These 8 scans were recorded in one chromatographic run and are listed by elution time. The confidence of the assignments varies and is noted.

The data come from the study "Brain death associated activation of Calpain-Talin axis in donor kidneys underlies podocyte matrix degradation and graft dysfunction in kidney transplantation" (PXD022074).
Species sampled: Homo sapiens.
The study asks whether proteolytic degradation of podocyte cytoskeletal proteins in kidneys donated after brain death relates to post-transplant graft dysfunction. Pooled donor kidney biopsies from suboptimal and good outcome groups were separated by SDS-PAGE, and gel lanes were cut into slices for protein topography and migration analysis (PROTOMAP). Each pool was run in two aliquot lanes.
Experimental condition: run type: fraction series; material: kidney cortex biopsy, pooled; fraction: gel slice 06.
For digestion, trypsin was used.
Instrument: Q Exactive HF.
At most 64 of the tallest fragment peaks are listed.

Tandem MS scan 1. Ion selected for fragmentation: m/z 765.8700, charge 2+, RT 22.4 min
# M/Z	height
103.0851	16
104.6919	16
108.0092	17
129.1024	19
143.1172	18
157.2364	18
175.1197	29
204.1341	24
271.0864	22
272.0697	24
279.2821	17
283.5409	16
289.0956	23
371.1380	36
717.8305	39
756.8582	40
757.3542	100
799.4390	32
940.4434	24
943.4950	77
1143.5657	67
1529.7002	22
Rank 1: QC[+57.0215]VAEGSPQRVN[+0.9840]GK
Assignment confidence: tentative
Other candidates: QC[+57.0215]VAEGSPQ[+0.9840]RVNGK [doubtful]
The site of the modification is ambiguous.
Protein's organism: Homo sapiens
Identified fragments for the leading candidate:
ion	m/z
y1-18	129.1024
y2	204.1341
b2-18	271.0864
b2-17	272.0697
b2	289.0956
b3-17	371.1380
precursor-18^2	756.8582
precursor-17^2	757.3542
y7	799.4390
y9	943.4950
y11	1143.5657

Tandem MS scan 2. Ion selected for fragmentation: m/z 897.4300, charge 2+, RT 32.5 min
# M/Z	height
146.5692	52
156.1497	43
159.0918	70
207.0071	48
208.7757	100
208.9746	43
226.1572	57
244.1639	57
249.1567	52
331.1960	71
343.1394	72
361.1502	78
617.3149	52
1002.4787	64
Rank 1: SSWLSTEGGRDSAQSPK with an M+1 precursor
Assignment confidence: fairly confident
PTMs: none; Molecular formula: C74H117N23O29; Calculated monoisotopic mass: 1791.8388 Da; Bonds covered: 5 of 16; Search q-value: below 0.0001; Protein's organism: Homo sapiens
Identified fragments:
ion	m/z
Imm-W	159.0918
y2	244.1639
y3	331.1960
b3-18	343.1394
b3	361.1502
y6	617.3149
y10	1002.4787

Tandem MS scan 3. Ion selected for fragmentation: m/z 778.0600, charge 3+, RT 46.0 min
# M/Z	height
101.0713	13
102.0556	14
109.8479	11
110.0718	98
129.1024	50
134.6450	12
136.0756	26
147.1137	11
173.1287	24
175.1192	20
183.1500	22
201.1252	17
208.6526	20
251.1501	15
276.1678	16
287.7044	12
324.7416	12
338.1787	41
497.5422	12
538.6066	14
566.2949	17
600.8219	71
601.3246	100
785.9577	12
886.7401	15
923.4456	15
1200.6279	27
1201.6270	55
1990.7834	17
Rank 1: TVEDLKNNESQWKDSPLATR with an M+1 precursor
Assignment confidence: tentative
Identified fragments:
ion	m/z
Imm-Q	101.0713
Imm-E	102.0556
a2	173.1287
y1	175.1192
b2	201.1252
y2	276.1678
y10^2	601.3246
y10	1201.6270

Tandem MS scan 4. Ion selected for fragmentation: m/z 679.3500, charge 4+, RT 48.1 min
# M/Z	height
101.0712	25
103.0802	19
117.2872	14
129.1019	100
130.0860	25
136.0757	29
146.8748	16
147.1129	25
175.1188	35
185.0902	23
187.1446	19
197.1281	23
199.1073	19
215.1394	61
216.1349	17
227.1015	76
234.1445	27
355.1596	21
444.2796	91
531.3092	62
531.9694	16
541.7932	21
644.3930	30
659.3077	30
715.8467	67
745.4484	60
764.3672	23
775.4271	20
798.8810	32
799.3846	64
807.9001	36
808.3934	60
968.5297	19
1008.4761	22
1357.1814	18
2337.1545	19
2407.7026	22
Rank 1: ELTNKEAERDMLPSPEQTLSPLSK with an M+1 precursor
Assignment confidence: fairly confident
PTMs: none; Molecular formula: C115H193N31O42S; Calculated monoisotopic mass: 2712.3640 Da; Bonds covered: 10 of 23; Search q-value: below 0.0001; Protein's organism: Homo sapiens
Identified fragments:
ion	m/z
Imm-Q	101.0712
y1-18	129.1019
y1-17	130.0860
y1	147.1129
internal PS	185.0902
internal PE-28	199.1073
a2	215.1394
y2-18	216.1349
internal PE	227.1015
y2	234.1445
internal PEQ	355.1596
y4	444.2796
y5	531.3092
y10-17^2	541.7932
y6	644.3930
b11^2	659.3077
b12^2	715.8467
y7	745.4484
b13^2	764.3672
b14-18^2	798.8810
b14-17^2	799.3846
b14^2	807.9001
precursor^2	1357.1814

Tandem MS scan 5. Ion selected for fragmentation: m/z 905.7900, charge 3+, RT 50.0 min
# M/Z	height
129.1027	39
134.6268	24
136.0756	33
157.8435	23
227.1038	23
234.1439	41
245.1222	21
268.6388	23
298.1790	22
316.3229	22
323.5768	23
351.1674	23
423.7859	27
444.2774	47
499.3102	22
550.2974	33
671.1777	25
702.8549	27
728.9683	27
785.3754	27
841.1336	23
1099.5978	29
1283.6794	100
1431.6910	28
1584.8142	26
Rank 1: ELTN[+0.9840]KEAERDMLPSPEQTLSPLSK with an M+1 precursor
Assignment confidence: tentative
Identified fragments:
ion	m/z
y1-18	129.1027
y2	234.1439
y4	444.2774
y10^2	550.2974
y10	1099.5978
y12	1283.6794
b12	1431.6910

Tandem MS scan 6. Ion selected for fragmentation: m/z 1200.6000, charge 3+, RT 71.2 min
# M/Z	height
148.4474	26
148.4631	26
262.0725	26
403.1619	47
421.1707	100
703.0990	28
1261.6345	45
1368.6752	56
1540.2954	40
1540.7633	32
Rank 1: EYQVETIVDTLC[+57.0215]TNMLSDKEQLRDISSIGLK with an M+1 precursor
Assignment confidence: tentative
Other candidates: EYQVETIVDTLC[+57.0215]TN[+0.9840]MLSDKEQLRDISSIGLK [doubtful]
The extra dalton could be deamidation or an isotope peak.
Identified fragments for the leading candidate:
ion	m/z
b3-18	403.1619
b3	421.1707
y22^2	1261.6345
y24^2	1368.6752
y27^2	1540.2954

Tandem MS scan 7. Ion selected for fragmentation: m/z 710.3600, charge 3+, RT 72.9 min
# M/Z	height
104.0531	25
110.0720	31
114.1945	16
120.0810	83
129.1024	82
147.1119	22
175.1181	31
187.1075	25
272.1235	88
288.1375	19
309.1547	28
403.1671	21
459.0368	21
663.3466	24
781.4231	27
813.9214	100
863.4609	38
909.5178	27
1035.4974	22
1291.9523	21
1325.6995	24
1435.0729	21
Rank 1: VDGMVGMLMDGLKELNLHR with an M+1 precursor
Assignment confidence: fairly confident
PTMs: none; Molecular formula: C90H154N26O27S3; Calculated monoisotopic mass: 2127.0639 Da; Bonds covered: 7 of 18; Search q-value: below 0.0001; Protein's organism: Homo sapiens
Identified fragments:
ion	m/z
Imm-M	104.0531
Imm-H	110.0720
y1	175.1181
a2	187.1075
b3	272.1235
internal GMV	288.1375
b4	403.1671
y11^2	663.3466
y6	781.4231
y14^2	813.9214
y15^2	863.4609
y7	909.5178
y11	1325.6995

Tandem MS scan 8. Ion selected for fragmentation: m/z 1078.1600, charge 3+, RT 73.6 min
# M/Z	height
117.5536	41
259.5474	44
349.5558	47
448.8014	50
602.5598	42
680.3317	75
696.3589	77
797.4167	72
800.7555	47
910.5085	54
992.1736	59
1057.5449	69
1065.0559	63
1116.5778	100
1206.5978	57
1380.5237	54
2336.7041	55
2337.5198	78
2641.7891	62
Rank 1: HATGEAIYC[+57.0215]DDM[+15.9949]PLVDQELFLTFVTSSR with an M+1 precursor
Assignment confidence: doubtful
Other candidates: HATGEAIYC[+57.0215]DDM[+15.9949]PLVDQ[+0.9840]ELFLTFVTSSR [doubtful]
The extra dalton could be deamidation or an isotope peak.
Identified fragments for the leading candidate:
ion	m/z
b7	680.3317
y6	696.3589
y7	797.4167
y8	910.5085
y18^2	1057.5449
b12	1380.5237